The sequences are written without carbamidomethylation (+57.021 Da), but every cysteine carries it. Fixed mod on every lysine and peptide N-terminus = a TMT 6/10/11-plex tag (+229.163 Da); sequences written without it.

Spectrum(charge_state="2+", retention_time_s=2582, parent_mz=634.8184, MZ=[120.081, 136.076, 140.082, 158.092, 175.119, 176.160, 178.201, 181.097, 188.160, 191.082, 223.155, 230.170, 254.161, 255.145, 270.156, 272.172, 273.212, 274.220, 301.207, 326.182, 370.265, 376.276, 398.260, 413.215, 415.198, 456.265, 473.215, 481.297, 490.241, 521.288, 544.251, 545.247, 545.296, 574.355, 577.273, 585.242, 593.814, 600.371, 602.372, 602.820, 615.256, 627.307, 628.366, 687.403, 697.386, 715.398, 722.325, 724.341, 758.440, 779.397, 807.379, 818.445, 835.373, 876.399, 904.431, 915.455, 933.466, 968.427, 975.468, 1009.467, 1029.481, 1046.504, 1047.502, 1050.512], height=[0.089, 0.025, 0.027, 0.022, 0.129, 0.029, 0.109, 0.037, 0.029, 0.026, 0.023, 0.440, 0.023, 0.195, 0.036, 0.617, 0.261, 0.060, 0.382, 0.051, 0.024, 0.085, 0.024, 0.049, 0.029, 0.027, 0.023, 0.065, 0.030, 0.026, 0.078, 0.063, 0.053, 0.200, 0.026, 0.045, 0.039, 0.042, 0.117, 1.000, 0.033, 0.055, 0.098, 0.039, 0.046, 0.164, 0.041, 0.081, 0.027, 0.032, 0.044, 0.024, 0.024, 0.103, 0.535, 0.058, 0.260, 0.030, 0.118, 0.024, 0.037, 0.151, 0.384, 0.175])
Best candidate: APM(+15.99)FSW(+31.99)PR (90%)
Modifications: oxidation on M3 and dioxidation on W6
Molecular formula: C55[13C]4H86N13[15N]O15S
Calculated monoisotopic mass: 1267.6222 Da
Mass error: +0.0 ppm
Matched intensity: 64%
Backbone bonds with an ion: 7 of 7
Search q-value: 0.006
From protein: Carbamoyl-phosphate synthase [ammonia], mitochondrial (Cps1, Q8C196)
Organism: Mus musculus
Precursor neutral mass: 1267.622 Da
Fragment matches: 120.081 (immonium F) | 158.092 (y1-NH3) | 175.119 (y1) | 230.170 (whole tag) | 254.161 (y2-H2O) | 255.145 (y2-NH3) | 272.172 (y2) | 273.212 (a1) | 301.207 (b1) | 370.265 (a2) | 398.260 (b2) | 473.215 (y3-NH3) | 481.297 (b3-CH4SO) | 490.241 (y3) | 545.296 (b3) | 577.273 (y4) | 602.820 (p-CH4SO^2) | 628.366 (b4-CH4SO) | 715.398 (b5-CH4SO) | 724.341 (y5) | 779.397 (b5) | 807.379 (y6-CH4SO) | 904.431 (y7-CH4SO) | 933.466 (b6-CH4SO) | 968.427 (y7)

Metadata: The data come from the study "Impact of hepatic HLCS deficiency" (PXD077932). The sample comes from Mus musculus. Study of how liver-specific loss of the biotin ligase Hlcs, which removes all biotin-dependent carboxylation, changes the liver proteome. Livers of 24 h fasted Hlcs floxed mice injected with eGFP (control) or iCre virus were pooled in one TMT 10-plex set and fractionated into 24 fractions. Experimental condition: run type: fraction series; material: liver; genotype: Hlcs floxed; time: 24 h fasted; tmt mix: eGFP-injected control and iCre-injected Hlcs liver knockout; fraction: 3. Protease used: trypsin. The spectra come from Orbitrap Fusion Lumos, and fragmentation was by HCD.